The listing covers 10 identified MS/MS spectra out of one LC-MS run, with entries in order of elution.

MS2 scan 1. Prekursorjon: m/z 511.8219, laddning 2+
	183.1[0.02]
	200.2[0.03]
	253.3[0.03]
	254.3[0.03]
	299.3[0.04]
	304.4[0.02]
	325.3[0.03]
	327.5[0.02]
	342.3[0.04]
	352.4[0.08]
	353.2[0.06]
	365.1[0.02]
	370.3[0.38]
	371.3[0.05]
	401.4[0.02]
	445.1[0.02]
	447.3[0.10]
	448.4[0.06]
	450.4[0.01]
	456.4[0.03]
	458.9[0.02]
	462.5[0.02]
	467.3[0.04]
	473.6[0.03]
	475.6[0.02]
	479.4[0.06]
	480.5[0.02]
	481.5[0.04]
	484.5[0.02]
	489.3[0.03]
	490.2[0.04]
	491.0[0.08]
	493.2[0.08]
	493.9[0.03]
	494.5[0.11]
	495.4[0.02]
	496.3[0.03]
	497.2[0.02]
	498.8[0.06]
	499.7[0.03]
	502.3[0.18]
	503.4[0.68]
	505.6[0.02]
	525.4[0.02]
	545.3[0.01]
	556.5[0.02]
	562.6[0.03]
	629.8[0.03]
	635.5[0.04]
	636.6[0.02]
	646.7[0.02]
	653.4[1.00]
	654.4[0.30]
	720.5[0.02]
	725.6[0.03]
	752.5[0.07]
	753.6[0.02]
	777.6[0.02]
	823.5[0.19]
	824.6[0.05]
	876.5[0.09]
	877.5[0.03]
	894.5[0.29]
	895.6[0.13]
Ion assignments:
653.4  y7
752.5  y8 +V
823.5  y9 +A
894.5  y10 +A
200.2  b2 +KA
370.3  b4 +AV
467.3  b5 +P
720.5  b8 +GPV
777.6  b9 +G
876.5  b10 +V
183.1  b2-NH3
253.3  b3-H2O
342.3  a4
371.3  b4 13C
654.4  y7 13C
753.6  y8 13C
824.6  y9 13C
895.6  y10 13C
Candidate sequences: {"KAAVPGPVGVK": "99%"}
Chemical formula: C47H83N13O12
Monoisotopic mass: 1021.6284 Da
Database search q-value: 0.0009

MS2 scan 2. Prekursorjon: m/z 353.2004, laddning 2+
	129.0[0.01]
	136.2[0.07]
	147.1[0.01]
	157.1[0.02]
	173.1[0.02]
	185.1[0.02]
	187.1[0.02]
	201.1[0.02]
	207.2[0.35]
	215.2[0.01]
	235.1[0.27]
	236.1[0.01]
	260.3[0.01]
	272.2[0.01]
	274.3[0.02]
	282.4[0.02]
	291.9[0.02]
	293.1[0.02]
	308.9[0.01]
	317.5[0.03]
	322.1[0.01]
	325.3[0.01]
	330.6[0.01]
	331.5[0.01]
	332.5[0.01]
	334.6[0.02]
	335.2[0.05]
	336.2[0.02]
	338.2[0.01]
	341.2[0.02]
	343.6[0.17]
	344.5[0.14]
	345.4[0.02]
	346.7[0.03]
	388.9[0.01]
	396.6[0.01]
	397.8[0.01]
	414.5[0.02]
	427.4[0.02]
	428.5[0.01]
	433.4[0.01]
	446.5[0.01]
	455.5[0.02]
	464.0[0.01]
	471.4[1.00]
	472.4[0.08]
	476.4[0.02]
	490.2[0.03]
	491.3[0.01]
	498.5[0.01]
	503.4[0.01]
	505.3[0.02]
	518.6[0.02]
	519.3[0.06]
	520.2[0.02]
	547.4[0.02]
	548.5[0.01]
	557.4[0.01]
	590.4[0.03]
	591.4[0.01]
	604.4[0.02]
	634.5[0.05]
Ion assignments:
317.5  y3 +GLK
414.5  y4 +P
471.4  y5 +G
634.5  y6 +Y
235.1  b2 +AY
207.2  a2
136.2  imm Y
472.4  y5 13C
Candidate sequences: {"AYGPGLK": "99%"}
Chemical formula: C33H52N8O9
Monoisotopic mass: 704.3857 Da
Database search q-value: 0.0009

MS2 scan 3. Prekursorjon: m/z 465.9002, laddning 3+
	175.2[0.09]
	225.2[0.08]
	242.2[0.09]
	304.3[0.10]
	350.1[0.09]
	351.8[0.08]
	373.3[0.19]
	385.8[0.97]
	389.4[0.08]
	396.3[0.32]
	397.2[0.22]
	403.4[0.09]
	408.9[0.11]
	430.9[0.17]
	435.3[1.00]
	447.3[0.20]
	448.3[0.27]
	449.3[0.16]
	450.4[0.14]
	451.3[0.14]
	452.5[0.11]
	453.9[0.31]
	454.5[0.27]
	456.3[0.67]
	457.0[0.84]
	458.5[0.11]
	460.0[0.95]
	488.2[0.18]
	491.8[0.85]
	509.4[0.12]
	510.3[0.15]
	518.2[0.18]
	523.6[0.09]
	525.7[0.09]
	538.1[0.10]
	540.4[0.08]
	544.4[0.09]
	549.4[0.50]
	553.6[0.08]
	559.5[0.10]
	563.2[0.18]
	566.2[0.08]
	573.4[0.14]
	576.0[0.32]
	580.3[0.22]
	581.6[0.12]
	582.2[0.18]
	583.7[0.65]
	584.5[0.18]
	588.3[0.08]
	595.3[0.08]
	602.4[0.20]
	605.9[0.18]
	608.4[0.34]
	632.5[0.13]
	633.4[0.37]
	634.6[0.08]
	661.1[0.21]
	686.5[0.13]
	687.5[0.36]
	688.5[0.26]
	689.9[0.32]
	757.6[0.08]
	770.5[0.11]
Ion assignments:
175.2  y1 +R
304.3  y2 +E
403.4  y3 +V
518.2  y4 +D
633.4  y5 +D
770.5  y6 +H
385.8  y6^2+
435.3  y7^2+ +V
491.8  y8^2+ +L
549.4  y9^2+ +D
605.9  y10^2+ +I
540.4  y9-H2O^2+
460.0  p-H2O^3+
Candidate sequences: {"QGIDLVHDDVER": "99%"}
Chemical formula: C58H94N18O22
Monoisotopic mass: 1394.6790 Da
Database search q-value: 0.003

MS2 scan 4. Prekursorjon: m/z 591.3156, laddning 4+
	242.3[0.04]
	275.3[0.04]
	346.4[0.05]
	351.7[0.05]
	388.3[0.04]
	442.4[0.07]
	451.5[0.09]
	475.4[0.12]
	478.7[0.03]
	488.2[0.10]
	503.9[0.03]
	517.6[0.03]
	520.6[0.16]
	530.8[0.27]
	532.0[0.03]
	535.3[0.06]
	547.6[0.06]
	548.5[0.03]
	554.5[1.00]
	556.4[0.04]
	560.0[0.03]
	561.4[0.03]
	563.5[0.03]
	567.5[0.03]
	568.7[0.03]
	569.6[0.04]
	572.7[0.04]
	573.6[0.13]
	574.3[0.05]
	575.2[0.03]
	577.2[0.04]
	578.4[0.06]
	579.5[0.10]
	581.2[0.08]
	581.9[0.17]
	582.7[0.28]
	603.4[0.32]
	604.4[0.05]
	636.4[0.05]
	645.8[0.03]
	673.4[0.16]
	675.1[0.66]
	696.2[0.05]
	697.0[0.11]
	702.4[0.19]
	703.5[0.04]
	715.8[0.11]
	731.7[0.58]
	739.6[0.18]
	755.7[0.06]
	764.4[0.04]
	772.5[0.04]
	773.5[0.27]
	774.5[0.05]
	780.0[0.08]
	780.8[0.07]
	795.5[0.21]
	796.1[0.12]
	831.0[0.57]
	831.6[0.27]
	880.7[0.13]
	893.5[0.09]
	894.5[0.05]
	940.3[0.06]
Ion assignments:
275.3  y3 +GAK
346.4  y4 +A
475.4  y5 +E
603.4  y6 +Q
702.4  y7 +V
773.5  y8 +A
451.5  y9^2+ +Q
675.1  b12^2+
731.7  b13^2+ +I
488.2  b13^3+
530.8  b14^3+ +Q
831.0  b15^2+ +A
554.5  b15^3+
880.7  b16^2+ +V
673.4  b18^3+ +QE
697.0  b19^3+ +A
739.6  b21^3+ +GA
242.3  a2
715.8  b20^3+ or y14-H2O^2+
795.5  b14^2+ or b7-H2O
604.4  y6 13C
703.5  y7 13C
774.5  y8 13C
Candidate sequences: {"RLEAELTTHEPAIQAVQEAGAK": "99%"}
Chemical formula: C101H168N30O35
Monoisotopic mass: 2361.2288 Da
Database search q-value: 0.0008

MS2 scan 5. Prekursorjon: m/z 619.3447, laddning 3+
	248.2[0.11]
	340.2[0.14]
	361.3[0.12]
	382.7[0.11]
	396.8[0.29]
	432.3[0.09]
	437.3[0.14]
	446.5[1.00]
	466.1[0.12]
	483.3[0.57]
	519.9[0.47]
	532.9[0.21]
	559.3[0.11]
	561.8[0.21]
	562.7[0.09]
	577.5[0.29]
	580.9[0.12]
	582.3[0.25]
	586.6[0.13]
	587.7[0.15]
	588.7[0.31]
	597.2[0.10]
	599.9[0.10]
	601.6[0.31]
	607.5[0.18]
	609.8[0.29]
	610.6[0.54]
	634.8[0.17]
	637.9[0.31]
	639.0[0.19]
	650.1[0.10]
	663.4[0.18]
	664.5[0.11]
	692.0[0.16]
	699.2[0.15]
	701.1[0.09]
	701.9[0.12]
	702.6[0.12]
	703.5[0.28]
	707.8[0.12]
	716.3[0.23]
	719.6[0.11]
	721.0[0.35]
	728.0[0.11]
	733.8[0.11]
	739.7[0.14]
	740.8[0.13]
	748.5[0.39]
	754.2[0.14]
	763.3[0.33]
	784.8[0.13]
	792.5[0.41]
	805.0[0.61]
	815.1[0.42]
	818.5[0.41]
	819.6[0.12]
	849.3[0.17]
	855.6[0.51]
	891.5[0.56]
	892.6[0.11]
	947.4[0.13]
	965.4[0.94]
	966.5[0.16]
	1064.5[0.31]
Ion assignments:
248.2  y2 +TK
361.3  y3 +I
703.5  y7
818.5  y8 +D
965.4  y9 +F
483.3  y9^2+
1064.5  y10 +V
532.9  y10^2+
637.9  y12^2+ +PL
701.9  y13^2+ +Q
815.1  y15^2+ +PE
582.3  b5
340.2  b6^2+ +P
792.5  b7 +L
396.8  b7^2+
891.5  b8 +V
446.5  b8^2+
519.9  b9^2+ +F
577.5  b10^2+ +D
634.8  b11^2+ +D
663.4  b12^2+ +G
692.0  b13^2+ +G
748.5  b14^2+ +I
805.0  b15^2+ +I
855.6  b16^2+ +T
437.3  b4-NH3 or b8-H2O^2+
819.6  y8 13C
892.6  b8 13C
966.5  y9 13C
Candidate sequences: {"KVPEQPLVFDDGGIITK": "99%"}
Chemical formula: C85H138N20O26
Monoisotopic mass: 1855.0091 Da
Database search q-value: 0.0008

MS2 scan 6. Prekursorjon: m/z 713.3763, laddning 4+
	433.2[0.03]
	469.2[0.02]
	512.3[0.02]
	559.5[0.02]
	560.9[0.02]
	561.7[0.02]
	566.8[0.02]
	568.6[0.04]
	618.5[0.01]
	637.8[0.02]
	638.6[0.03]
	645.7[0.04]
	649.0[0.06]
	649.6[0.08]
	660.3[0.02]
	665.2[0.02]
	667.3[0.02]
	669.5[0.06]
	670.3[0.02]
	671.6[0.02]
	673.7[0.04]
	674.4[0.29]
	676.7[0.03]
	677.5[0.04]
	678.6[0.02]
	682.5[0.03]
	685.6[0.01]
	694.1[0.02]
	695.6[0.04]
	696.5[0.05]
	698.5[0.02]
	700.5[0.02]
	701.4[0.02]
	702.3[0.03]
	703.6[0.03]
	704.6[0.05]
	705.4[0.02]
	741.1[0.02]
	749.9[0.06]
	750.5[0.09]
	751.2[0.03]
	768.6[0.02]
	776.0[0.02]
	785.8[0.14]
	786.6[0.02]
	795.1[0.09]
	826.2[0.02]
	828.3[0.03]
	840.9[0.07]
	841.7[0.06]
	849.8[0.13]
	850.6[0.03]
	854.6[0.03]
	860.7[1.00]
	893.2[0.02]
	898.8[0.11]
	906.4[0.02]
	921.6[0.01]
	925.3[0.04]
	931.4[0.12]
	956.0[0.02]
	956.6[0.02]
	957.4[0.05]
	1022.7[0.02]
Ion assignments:
749.9  y13^2+
785.8  y14^2+ +A
849.8  y15^2+ +Q
956.6  y17^2+ +TI
795.1  y22^3+
Candidate sequences: {"ASNPVGSNIVTIQASDPDGDKLLFVHR": "90%"}
Chemical formula: C124H200N36O41
Monoisotopic mass: 2849.4672 Da
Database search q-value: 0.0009

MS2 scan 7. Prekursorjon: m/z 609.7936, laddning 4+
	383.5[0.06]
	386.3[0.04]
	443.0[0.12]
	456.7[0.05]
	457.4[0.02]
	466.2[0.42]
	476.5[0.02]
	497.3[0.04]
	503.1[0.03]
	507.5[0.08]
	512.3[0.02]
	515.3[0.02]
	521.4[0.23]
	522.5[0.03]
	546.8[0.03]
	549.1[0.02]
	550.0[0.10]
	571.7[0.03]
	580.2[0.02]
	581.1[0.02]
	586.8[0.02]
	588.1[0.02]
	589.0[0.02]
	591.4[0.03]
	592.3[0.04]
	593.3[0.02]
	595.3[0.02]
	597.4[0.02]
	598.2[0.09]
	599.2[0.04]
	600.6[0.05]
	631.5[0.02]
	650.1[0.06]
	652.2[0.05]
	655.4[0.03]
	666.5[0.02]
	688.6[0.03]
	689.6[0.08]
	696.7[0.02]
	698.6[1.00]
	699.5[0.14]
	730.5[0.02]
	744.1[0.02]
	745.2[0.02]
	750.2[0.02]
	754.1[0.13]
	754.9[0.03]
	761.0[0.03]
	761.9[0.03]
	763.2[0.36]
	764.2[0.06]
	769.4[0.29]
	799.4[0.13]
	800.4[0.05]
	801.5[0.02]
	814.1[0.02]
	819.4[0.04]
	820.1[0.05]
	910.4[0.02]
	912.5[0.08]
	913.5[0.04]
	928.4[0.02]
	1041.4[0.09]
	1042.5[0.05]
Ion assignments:
550.0  y9^2+
698.6  y12^2+ +PTV
466.2  y12^3+
763.2  y13^2+ +E
769.4  y20^3+
652.2  b6
799.4  b7 +F
912.5  b8 +I
1041.4  b9 +E
521.4  b9^2+
754.1  y13-H2O^2+
800.4  b7 13C
913.5  b8 13C
1042.5  b9 13C
Candidate sequences: {"MGDKGYFIEPTVFADVKDEM[Oxidation]K": "99%"}
Chemical formula: C109H166N24O35S2
Monoisotopic mass: 2435.1389 Da
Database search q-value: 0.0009

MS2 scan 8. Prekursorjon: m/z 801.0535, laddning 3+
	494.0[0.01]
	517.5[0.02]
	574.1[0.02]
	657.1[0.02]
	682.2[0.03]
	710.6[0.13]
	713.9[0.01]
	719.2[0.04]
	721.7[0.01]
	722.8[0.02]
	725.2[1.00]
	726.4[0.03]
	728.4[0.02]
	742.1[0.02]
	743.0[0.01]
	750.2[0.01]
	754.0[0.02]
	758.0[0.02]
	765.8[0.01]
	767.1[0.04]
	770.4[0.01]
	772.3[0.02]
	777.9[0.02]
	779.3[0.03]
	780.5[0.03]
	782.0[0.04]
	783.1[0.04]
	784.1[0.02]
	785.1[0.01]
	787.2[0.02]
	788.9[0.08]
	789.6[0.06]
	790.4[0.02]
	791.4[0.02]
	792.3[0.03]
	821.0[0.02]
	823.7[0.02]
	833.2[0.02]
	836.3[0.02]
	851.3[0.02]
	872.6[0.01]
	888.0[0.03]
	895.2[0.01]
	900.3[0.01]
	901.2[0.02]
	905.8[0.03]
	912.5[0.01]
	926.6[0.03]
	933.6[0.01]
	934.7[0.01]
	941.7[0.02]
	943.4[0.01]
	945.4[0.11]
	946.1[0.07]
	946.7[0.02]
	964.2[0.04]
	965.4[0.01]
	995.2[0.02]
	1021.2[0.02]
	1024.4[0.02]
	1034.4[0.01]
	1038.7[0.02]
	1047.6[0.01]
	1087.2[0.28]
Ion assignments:
710.6  y12^2+
767.1  y13^2+ +L
888.0  y15^2+ +EL
945.4  y16^2+ +D
995.2  y17^2+ +V
1087.2  y19^2+ +PS
725.2  y19^3+
Candidate sequences: {"EVPSVDELLGTDLPEDEEMRK": "99%"}
Chemical formula: C101H165N25O40S
Monoisotopic mass: 2400.1366 Da
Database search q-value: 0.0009

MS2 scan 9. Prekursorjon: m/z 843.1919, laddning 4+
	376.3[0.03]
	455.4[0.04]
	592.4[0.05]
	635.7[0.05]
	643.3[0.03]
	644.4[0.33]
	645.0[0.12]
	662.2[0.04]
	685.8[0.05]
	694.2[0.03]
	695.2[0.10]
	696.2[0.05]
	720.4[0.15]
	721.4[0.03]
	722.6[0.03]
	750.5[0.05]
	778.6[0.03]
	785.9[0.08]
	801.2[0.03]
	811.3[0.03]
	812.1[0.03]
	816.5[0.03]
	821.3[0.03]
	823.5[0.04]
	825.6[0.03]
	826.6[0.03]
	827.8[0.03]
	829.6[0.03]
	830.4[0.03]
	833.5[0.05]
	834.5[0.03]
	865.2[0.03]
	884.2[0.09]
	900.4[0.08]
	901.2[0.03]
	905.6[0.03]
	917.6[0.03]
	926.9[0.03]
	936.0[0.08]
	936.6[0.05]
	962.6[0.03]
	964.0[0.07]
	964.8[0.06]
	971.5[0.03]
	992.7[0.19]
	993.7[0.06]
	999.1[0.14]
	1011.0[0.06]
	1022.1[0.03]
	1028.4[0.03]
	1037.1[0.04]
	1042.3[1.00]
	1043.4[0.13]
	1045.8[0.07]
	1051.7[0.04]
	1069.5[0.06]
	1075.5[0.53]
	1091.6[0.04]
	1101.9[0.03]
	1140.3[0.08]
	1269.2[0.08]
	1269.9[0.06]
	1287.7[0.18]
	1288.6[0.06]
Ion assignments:
376.3  y4
592.4  y6 +DT
720.4  y7 +Q
833.5  y8 +I
962.6  y9 +E
1091.6  y10 +E
1287.7  y12 +PV
644.4  y12^2+
936.0  y18^2+
785.9  b16^2+
964.0  b19^2+ +AER
1042.3  b21^2+ +GV
1140.3  b23^2+ +PV
1269.2  b25^2+ +EE
884.2  b26^3+ +I
999.1  b29^3+ +QDT
1075.5  b32^3+ +SAA
695.2  b21^3+ or b8-H2O
992.7  y19^2+ or b20^2+
721.4  y7 13C
834.5  y8 13C
1288.6  y12 13C
Candidate sequences: {"GVGIISEGSKTIEDIAAERGVPVEEIQDTSAAK": "99%"}
Chemical formula: C143H241N39O54
Monoisotopic mass: 3368.7311 Da
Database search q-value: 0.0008

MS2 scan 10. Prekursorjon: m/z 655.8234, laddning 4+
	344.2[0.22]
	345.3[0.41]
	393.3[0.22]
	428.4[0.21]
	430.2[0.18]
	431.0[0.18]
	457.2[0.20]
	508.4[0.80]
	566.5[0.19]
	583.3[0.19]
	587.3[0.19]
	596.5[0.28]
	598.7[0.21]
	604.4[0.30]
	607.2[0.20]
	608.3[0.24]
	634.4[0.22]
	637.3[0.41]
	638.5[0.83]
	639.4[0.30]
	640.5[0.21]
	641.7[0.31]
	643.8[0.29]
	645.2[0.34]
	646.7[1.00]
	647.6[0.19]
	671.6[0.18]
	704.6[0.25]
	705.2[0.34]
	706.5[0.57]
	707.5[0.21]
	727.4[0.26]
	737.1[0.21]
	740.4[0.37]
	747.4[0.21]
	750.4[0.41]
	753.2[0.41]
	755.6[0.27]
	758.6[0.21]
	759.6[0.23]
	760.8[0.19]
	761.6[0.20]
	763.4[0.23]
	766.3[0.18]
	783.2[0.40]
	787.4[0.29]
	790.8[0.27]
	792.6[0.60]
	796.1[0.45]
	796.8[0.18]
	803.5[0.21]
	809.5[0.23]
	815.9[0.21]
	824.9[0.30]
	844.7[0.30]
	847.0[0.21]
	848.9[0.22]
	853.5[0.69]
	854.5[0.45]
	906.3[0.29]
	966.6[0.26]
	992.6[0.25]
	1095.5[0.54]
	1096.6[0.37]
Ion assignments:
345.3  y3 +AVR
508.4  y4 +Y
637.3  y5 +E
809.5  y7 +DG
704.6  y12^2+
796.8  y14^2+ +AL
792.6  b15^2+
848.9  b16^2+ +I
992.6  b19^2+ +DDG
Candidate sequences: {"VISPSGTEEEALIQEIDDGEYAVR": "90%"}
Chemical formula: C112H178N28O44
Monoisotopic mass: 2619.2552 Da
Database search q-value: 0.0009

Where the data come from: The biological source of the sample is Magallana gigas. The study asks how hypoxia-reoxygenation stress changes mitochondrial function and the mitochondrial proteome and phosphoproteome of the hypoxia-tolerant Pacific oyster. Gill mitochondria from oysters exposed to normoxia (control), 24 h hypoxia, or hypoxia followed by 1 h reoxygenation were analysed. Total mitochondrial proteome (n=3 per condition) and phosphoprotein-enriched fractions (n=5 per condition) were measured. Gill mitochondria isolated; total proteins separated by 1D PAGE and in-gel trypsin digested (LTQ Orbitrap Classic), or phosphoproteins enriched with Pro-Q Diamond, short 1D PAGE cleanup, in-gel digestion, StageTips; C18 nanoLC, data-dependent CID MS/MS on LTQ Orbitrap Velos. Cleavage enzyme: trypsin. Fragmentation method: CID. The fragment scans are low resolution (about ±0.5 m/z).